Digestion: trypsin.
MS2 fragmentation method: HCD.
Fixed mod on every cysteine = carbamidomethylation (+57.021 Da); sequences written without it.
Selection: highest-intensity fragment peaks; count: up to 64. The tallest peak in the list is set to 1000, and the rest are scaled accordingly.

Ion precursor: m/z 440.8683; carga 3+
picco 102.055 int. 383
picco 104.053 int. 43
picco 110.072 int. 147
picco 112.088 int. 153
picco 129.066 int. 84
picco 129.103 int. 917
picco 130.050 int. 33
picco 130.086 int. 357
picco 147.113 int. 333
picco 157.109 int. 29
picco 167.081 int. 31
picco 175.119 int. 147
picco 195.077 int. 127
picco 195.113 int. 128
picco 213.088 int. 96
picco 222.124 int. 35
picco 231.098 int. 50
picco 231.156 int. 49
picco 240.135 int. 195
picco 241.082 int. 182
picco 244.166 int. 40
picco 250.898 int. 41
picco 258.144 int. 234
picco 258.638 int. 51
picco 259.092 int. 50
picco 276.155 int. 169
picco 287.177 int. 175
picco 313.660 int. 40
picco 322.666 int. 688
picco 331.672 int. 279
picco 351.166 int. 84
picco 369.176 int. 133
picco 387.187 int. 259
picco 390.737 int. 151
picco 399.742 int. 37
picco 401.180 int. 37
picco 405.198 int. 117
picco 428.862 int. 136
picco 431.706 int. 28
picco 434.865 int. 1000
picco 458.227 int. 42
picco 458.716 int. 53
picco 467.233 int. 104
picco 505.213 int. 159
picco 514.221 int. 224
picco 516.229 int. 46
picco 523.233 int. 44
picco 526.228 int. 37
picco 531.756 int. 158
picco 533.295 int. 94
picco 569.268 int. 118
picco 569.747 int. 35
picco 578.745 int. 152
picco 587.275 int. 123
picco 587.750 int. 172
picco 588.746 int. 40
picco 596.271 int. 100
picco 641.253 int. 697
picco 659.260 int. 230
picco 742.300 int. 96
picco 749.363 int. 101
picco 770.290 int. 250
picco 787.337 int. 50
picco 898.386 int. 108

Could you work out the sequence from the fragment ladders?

The 3+ precursor at m/z 440.8683 corresponds to a neutral mass of 1319.583 Da.

Beginning at water plus a proton (19.018), read the y ions from the C-terminus:
y1 147.113: +128.095 = K
y2 276.155: +129.042 = E
y3 405.198: +129.043 = E
y4 533.295: +128.097 = K
Mass difference, last y ion to MH+: 787.30 = an unresolved gap

With a proton (1.007) as the starting point, the b ladder from the N-terminus reads:
b2 259.092: +258.085 = maybe E + E
b(n) 659.260: +400.168 = an unresolved gap

Joining the ladders at b 659.260 and y 533.295: 129.04 = E

From these steps alone: [258.085][400.168]EKEEK.

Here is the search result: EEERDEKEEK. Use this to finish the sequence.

258.085: EE, 258.085 by calculation
400.168: ERD, 400.171 by calculation
Whole peptide: calculated 1319.584 Da, measured 1319.583.

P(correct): 99%
Fragment matches: parent-18^3 at 434.87 | y(1)-18 at 129.10 | b(5)-18 at 641.25 | y(5)-18^2 at 322.67 | a(1) at 102.06 | y(1)-17 at 130.09 | y(1) at 147.11 | y(5)^2 at 331.67 | y(3)-18 at 387.19 | b(6)-18 at 770.29 | y(2)-18 at 258.14 | b(5) at 659.26 | b(8)-18^2 at 514.22 | b(2)-18 at 241.08 | b(9)^2 at 587.75 | y(2) at 276.16 | y(8)^2 at 531.76 | imm. R-17 at 112.09 | b(9)-18^2 at 578.75 | y(9)-18^2 at 587.28 | y(3) at 405.20 | b(7)-18 at 898.39 | y(7)^2 at 467.23 | y(9)^2 at 596.27 | y(4) at 533.30 | y(7)-17^2 at 458.72 | y(4)-17^2 at 258.64 | b(2) at 259.09 | a(2) at 231.10 | int(EKEE) at 516.23 | b(8)^2 at 523.23 | y(7)-18^2 at 458.23 | int(ERD) at 401.18 | b(4)-18 at 526.23